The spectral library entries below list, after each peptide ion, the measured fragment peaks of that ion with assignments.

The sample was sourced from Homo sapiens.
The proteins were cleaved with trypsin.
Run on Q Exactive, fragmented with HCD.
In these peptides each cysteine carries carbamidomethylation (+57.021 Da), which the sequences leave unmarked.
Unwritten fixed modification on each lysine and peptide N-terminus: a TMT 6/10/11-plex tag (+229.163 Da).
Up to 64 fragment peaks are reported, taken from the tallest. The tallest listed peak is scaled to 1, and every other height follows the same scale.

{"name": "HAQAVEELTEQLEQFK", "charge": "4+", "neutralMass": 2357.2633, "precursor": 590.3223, "data": [[120.081,0.232,"imm. F"],[147.076,0.049],[159.092,0.053],[197.129,0.177,"internal LT-H2O"],[203.103,0.089,"internal TE-CO"],[213.087,0.058,"internal TE-H2O"],[215.139,0.117,"internal LT"],[225.124,0.084,"internal EL-H2O"],[228.150,0.082],[229.118,0.063,"internal VE"],[230.170,0.455,"whole tag"],[231.098,0.173,"internal TE"],[231.113,0.093],[240.098,0.254,"internal EQ-H2O"],[241.082,0.099,"internal EE-H2O"],[243.134,0.097,"internal EL"],[248.181,0.174],[258.109,0.089,"internal EQ"],[259.093,0.133,"internal EE"],[269.669,0.128],[283.666,0.493,"b3++"],[308.161,0.114],[317.200,0.153],[319.185,0.889,"b4++"],[326.172,0.131],[354.166,0.060,"internal EEL-H2O"],[354.722,0.307],[358.161,0.064,"internal VEE"],[359.156,0.068,"internal TEQ"],[367.230,0.203,"b1"],[368.719,0.338,"b5++"],[372.176,0.056,"internal EEL"],[376.276,0.955,"y1"],[397.552,0.048],[433.240,0.709,"b6++"],[437.203,0.096],[438.267,0.223,"b2"],[455.214,0.051],[474.241,0.054],[483.765,0.103],[488.756,0.052,"b7-H2O++"],[497.261,0.066],[497.762,1.000,"b7++"],[523.345,0.826,"y2"],[554.304,0.102,"b8++"],[566.326,0.359,"b3"],[595.823,0.289,"b9-H2O++"],[604.828,0.102,"b9++"],[609.367,0.072,"a4"],[633.393,0.064,"y3-H2O"],[634.377,0.269,"y3-NH3"],[637.363,0.556,"b4"],[651.404,0.459,"y3"],[660.344,0.051,"b10-H2O++"],[708.437,0.061,"a5"],[736.432,0.497,"b5"],[745.410,0.068],[762.436,0.113,"y4-H2O"],[780.446,0.355,"y4"],[865.474,0.373,"b6"],[893.531,0.083,"y5"],[966.522,0.050,"a7"],[994.517,0.442,"b7"],[1107.602,0.128,"b8"]]}
Conf.: firm, 99%

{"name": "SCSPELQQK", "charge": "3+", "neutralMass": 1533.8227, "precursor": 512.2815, "data": [[136.076,0.079],[176.159,0.036],[199.108,0.059,"internal PE-CO"],[225.123,0.020],[227.102,0.189,"internal PE"],[228.126,0.045],[230.170,0.467,"whole tag"],[237.131,0.014],[239.114,0.017],[240.098,0.034],[242.149,0.039,"internal LQ"],[243.665,0.037],[244.157,0.044,"y2-NH3++"],[248.181,0.037],[257.171,0.057],[262.655,0.038],[268.638,0.059],[289.207,0.020,"a1"],[294.181,0.040],[299.181,0.015],[299.674,0.072],[307.694,0.154],[317.165,0.018],[317.202,0.110,"b1"],[322.157,0.033],[331.254,0.018],[334.229,0.017],[359.249,0.014,"y1-NH3"],[375.273,0.021],[376.275,0.736,"y1"],[386.224,0.052],[386.259,0.016],[390.200,0.052],[449.238,0.100,"a2"],[455.244,0.019],[473.255,0.058],[477.233,0.340,"b2"],[486.325,0.062,"y2-H2O"],[487.307,0.276,"y2-NH3"],[503.329,0.014],[504.334,0.625,"y2"],[536.269,0.331,"a3"],[546.254,0.241,"b3-H2O"],[563.262,0.042],[564.264,0.827,"b3"],[566.263,0.017],[598.339,0.047],[599.315,0.019],[614.378,0.045,"y3-H2O"],[615.366,0.388,"y3-NH3"],[618.311,0.067],[632.392,0.243,"y3"],[661.316,0.016,"b4"],[710.439,0.017],[745.477,0.078,"y4"],[747.355,0.054],[762.365,0.524,"a5"],[789.356,0.038],[790.360,1.000,"b5"],[792.353,0.019],[857.437,0.018],[861.397,0.060],[875.449,0.053,"a6"],[903.444,0.086,"b6"]]}
Conf.: firm, 99%

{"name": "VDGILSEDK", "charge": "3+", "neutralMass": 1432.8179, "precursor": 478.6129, "data": [[120.081,0.097],[149.023,0.017],[154.050,0.037],[157.125,0.010],[171.076,0.045],[173.128,0.026,"internal LS-CO"],[173.149,0.050],[175.119,0.052],[176.159,0.017],[181.061,0.029],[183.112,0.023,"internal LS-H2O"],[186.153,0.026],[188.160,0.011],[189.087,0.126,"internal SE-CO"],[199.071,0.037,"internal SE-H2O"],[201.124,0.027,"internal LS"],[217.082,0.068,"internal SE"],[219.655,0.034],[227.066,0.034],[229.167,0.027],[230.170,0.449,"whole tag"],[230.182,0.011],[246.155,0.019,"y2++"],[248.181,0.114],[288.203,0.019],[293.691,0.015],[301.244,0.115,"a1"],[321.668,0.021],[329.238,0.179,"b1"],[332.108,0.011,"internal SED"],[343.711,0.011],[346.265,0.018],[365.238,0.010],[375.273,0.023],[376.276,0.528,"y1"],[401.287,0.027],[444.265,0.335,"b2"],[448.299,0.030],[466.297,0.036],[473.293,0.060,"a3"],[490.299,0.028],[491.303,0.522,"y2"],[500.281,0.056],[501.287,1.000,"b3"],[514.275,0.018],[515.277,0.053],[585.374,0.031],[586.376,0.596,"a4"],[602.336,0.066,"y3-H2O"],[613.367,0.034],[614.371,0.686,"b4"],[620.345,0.221,"y3"],[638.917,0.011],[689.366,0.048,"y4-H2O"],[699.458,0.035,"a5"],[707.377,0.316,"y4"],[727.456,0.120,"b5"],[796.475,0.061,"b6-H2O"],[814.485,0.019,"b6"],[820.461,0.011,"y5"]]}
Conf.: firm, 99%

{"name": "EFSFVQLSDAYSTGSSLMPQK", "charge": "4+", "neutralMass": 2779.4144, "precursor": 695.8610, "data": [[120.081,0.122,"imm. F"],[136.076,0.122,"imm. Y"],[159.091,0.038],[175.119,0.060],[197.129,0.031],[201.124,0.034,"internal LS"],[203.067,0.036,"internal SD"],[226.118,0.033,"internal PQ"],[228.134,0.050,"internal VQ"],[230.170,0.291,"whole tag"],[248.181,0.077],[270.109,0.030],[272.176,0.069],[274.104,0.045,"internal SDA"],[298.141,0.031],[300.171,0.064],[301.197,0.233,"y3++"],[329.239,0.029],[359.213,0.076,"b1"],[376.276,0.553,"y1"],[413.255,0.037],[420.229,0.090],[426.199,0.031],[456.339,0.033],[463.308,0.046],[484.257,0.047],[487.308,0.094,"y2-NH3"],[504.335,0.185,"y2"],[505.316,0.215],[506.283,0.087,"b2"],[540.800,0.073],[543.371,0.040],[575.304,0.086,"b3-H2O"],[593.314,0.240,"b3"],[600.384,0.033],[601.387,1.000,"y3"],[604.387,0.300],[605.329,0.061],[640.848,0.050],[650.361,0.042],[671.429,0.043],[673.374,0.030],[685.385,0.034],[685.885,0.052],[712.388,0.097,"a4"],[717.472,0.047],[722.372,0.075,"b4-H2O"],[725.901,0.127],[732.428,0.129,"y4"],[740.382,0.610,"b4"],[775.435,0.048],[800.475,0.050],[811.462,0.036],[839.450,0.360,"b5"],[856.475,0.031],[933.546,0.037],[954.490,0.029],[967.509,0.321,"b6"],[1063.567,0.032,"b7-NH3"],[1080.591,0.059,"b7"],[1234.670,0.031],[1282.651,0.061,"b9"],[1353.685,0.039,"b10"],[2845.594,0.030]]}
Conf.: firm, 99%